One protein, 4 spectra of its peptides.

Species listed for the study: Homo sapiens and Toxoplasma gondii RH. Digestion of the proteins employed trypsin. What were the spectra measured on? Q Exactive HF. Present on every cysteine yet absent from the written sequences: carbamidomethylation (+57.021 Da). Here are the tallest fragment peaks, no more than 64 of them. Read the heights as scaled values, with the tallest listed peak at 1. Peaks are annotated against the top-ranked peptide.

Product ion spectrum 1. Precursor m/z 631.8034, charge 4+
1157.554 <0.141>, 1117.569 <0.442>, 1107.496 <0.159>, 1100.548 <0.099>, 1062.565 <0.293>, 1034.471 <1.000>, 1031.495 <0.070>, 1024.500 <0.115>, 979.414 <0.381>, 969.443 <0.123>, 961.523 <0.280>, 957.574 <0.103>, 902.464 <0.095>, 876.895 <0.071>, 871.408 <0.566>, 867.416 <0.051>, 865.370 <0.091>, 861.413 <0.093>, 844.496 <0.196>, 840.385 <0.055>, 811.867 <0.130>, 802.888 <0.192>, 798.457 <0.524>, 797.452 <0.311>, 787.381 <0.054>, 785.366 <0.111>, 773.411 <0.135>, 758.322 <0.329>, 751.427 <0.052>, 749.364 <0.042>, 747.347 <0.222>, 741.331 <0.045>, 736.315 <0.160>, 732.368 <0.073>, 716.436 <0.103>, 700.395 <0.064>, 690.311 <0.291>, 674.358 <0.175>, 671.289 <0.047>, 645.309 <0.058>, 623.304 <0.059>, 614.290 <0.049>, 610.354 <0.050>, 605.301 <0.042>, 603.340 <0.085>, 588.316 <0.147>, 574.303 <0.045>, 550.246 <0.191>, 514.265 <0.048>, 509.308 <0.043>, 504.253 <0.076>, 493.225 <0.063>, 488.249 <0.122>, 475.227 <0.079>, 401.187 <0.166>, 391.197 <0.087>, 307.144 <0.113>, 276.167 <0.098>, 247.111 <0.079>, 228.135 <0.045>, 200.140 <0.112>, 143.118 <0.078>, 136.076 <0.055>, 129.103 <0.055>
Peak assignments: 307.144 = y2+ +CK, 493.225 = y3+ +W, 247.111 = y3++, 550.246 = y4+ +G, 736.315 = y5+ +W, 865.370 = y6+ +E, 979.414 = y7+ +N, 1107.496 = y8+ +K, 747.347 = y12++, 811.867 = y13++ +E, 785.366 = y19+++, 674.358 = b6+, 773.411 = b7+ +V, 902.464 = b8+ +E, 1031.495 = b9+ +E, 129.103 = y1-H2O+, 509.308 = b5-H2O+, 610.354 = b6-CH4SO+, 143.118 = a2+, 504.253 = internal DKLM(ox)
Best candidate: GIDKLM(ox)VEELDGTKNEWGWCK
Posterior probability: 99%

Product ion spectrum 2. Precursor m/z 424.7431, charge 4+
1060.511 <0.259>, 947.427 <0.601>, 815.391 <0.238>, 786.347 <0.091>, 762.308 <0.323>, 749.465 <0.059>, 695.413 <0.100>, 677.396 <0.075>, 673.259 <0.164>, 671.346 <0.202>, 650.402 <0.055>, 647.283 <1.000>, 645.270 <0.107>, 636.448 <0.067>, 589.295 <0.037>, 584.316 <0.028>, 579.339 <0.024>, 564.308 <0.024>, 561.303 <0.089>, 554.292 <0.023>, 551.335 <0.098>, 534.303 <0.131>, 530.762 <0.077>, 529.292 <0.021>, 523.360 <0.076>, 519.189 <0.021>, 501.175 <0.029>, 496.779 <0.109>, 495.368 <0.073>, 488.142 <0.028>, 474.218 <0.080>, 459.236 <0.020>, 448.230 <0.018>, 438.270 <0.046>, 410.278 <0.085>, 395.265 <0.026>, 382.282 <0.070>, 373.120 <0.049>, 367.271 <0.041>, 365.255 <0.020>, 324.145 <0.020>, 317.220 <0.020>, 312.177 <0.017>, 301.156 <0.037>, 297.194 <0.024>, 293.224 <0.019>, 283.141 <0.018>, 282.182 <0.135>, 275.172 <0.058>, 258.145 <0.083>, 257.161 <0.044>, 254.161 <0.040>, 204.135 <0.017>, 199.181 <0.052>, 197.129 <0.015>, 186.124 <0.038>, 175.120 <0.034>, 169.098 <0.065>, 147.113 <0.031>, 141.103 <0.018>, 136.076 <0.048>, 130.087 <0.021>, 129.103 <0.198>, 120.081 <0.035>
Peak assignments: 147.113 = y1+ +K, 275.172 = y2+ +Q, 647.283 = y5+ +PCD, 324.145 = y5++, 762.308 = y6+ +D, 947.427 = y8+ +GK, 474.218 = y8++, 1060.511 = y9+ +I, 530.762 = y9++, 671.346 = y12++ +PAL, 523.360 = b5+, 636.448 = b6+ +L, 129.103 = y1-H2O+, 130.087 = y1-NH3+, 257.161 = y2-H2O+, 258.145 = y2-NH3+, 395.265 = b8-NH3++, 199.181 = a2+, 495.368 = a5+, 141.103 = internal PA-CO, 169.098 = internal PA, 186.124 = internal GK, 282.182 = internal PAL, 297.194 = internal KPA, 373.120 = internal DPC, 410.278 = internal IKPA, 488.142 = internal DPCD, 501.175 = internal PCDQ
Best candidate: IIKPALIGKDPCDQK
Posterior probability: 99%

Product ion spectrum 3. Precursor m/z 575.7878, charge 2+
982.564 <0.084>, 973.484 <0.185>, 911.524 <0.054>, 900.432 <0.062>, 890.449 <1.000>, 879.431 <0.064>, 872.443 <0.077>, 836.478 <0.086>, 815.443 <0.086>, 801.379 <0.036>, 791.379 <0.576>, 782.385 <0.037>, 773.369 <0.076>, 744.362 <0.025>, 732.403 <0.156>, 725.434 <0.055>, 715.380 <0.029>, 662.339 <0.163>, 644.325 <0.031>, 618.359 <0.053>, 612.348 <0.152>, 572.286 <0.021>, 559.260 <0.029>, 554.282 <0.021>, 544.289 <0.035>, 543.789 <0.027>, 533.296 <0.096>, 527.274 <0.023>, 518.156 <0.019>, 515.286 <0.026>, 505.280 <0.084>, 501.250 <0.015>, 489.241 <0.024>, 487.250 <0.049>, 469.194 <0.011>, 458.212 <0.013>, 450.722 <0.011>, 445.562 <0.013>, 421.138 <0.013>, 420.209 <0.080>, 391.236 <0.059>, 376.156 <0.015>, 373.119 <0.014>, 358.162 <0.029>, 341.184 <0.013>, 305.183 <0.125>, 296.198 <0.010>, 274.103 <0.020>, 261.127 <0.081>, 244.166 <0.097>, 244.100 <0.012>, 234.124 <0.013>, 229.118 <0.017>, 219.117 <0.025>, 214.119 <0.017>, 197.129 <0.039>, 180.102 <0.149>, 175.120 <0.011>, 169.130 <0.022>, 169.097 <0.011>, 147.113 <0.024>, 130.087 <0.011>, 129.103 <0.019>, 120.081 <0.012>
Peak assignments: 147.113 = y1+ +K, 305.183 = y3+ +GT, 420.209 = y4+ +D, 533.296 = y5+ +L, 662.339 = y6+ +E, 791.379 = y7+ +E, 890.449 = y8+ +V, 261.127 = b2+ +LM(ox), 489.241 = b4+ +VE, 129.103 = y1-H2O+, 130.087 = y1-NH3+, 515.286 = y5-H2O+, 644.325 = y6-H2O+, 773.369 = y7-H2O+, 872.443 = y8-H2O+, 973.484 = y9-CH4SO+, 197.129 = b2-CH4SO+, 296.198 = b3-CH4SO+, 554.282 = b5-CH4SO+, 543.789 = precursor-CH4SO++, 229.118 = internal VE, 358.162 = internal VEE, 376.156 = internal M(ox)VE, 544.289 = precursor-CH4SO++ M+1
Best candidate: LM(ox)VEELDGTK
Posterior probability: 99%
Probably mixed in: SGEM(ox)NLNFPK (2+), giving 244.166 = y2+, 274.103 = b3+, 391.236 = y3+, 421.138 = b4+, 505.280 = y4+, 618.359 = y5+, 732.403 = y6+

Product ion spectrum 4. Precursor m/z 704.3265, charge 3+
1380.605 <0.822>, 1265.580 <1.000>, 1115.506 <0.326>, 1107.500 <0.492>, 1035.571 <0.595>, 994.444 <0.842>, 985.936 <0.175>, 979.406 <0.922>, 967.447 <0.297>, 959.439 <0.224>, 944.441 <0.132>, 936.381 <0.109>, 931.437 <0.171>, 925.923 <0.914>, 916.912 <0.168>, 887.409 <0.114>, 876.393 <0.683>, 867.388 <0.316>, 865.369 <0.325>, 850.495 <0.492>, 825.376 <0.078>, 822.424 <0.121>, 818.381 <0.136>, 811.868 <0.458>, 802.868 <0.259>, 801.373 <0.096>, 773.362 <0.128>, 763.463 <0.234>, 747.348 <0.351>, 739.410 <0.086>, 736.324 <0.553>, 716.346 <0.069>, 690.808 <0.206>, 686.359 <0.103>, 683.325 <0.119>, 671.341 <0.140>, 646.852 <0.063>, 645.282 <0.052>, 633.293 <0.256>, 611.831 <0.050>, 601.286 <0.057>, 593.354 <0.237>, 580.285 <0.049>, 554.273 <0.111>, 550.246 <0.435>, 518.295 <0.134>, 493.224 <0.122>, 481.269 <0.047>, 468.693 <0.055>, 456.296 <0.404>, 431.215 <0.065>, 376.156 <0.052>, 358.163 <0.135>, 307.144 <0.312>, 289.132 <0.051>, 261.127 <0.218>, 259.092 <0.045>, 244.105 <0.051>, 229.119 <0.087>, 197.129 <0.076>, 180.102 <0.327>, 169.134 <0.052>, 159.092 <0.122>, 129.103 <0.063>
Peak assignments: 307.144 = y2+ +CK, 493.224 = y3+ +W, 550.246 = y4+ +G, 736.324 = y5+ +W, 865.369 = y6+ +E, 979.406 = y7+ +N, 1107.500 = y8+ +K, 1265.580 = y10+ +GT, 633.293 = y10++, 1380.605 = y11+ +D, 690.808 = y11++, 747.348 = y12++ +L, 811.868 = y13++ +E, 876.393 = y14++ +E, 925.923 = y15++ +V, 261.127 = b2+ +LM(ox), 129.103 = y1-H2O+, 289.132 = y2-H2O+, 802.868 = y13-H2O++, 867.388 = y14-H2O++, 916.912 = y15-H2O++, 197.129 = b2-CH4SO+, 229.119 = internal VE, 259.092 = internal EE, 358.163 = internal VEE, 376.156 = internal M(ox)VE, 159.092 = immonium W
Best candidate: LM(ox)VEELDGTKNEWGWCK
Posterior probability: 99%
Probably mixed in: VGHHSTSDDSFQYRPSGELEAWGQSGIHPIAR (5+), giving 431.215 = b4+, 456.296 = y4+, 593.354 = y5+, 763.463 = y7+, 850.495 = y8+, 936.381 = b9+, 1035.571 = y10+

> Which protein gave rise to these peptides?
Enolase 2 (ENO2, Q9BPL7, Toxoplasma gondii).

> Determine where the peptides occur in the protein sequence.
IIKPALIGKDPCDQK (73-87), GIDKLMVEELDGTKNEWGWCK (88-108), LMVEELDGTK (92-101), LMVEELDGTKNEWGWCK (92-108).

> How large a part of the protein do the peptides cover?
Covered: 36 of 444 residues = 8%.